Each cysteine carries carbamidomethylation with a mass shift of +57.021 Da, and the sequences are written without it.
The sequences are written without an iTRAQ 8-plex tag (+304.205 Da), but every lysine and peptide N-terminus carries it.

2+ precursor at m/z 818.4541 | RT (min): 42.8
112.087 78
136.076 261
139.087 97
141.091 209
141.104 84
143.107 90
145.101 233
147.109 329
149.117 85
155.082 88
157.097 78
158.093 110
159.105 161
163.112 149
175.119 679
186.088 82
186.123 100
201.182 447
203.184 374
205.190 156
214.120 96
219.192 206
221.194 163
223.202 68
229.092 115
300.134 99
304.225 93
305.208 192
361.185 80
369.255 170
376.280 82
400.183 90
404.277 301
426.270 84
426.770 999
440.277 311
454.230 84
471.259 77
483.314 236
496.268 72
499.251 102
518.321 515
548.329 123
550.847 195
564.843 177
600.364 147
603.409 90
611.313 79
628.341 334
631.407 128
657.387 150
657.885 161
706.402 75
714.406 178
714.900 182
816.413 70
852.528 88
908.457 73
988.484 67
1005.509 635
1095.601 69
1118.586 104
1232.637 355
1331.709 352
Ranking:
  VNIPSTNVFANR	90%
Formula: C65[13C]7H118N21[15N]O21; Theoretical neutral mass: 1634.9047 Da; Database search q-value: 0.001; Measured neutral mass: 1634.894 Da; Order taken from the database: S5-N11
Peak annotations:
112.09: Imm-R-NH3
158.09: y1-NH3
175.12: y1
361.19: internal-NVF
376.28: a1
400.18: internal-PSTN
404.28: b1
499.25: internal-PSTNV
518.32: b2
603.41: a3
631.41: b3
908.46: y8
988.48: y9-NH3
1005.51: y9
1118.59: y10
1232.64: y11

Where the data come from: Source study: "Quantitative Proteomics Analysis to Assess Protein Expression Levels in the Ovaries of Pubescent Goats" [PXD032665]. The specimen is from Capra hircus. Sample conditions: strain: Anhui white goat; material: ovary; itraq mix: prepubertal and pubertal ovaries. Digestion enzyme: trypsin. Acquired on Q Exactive HF.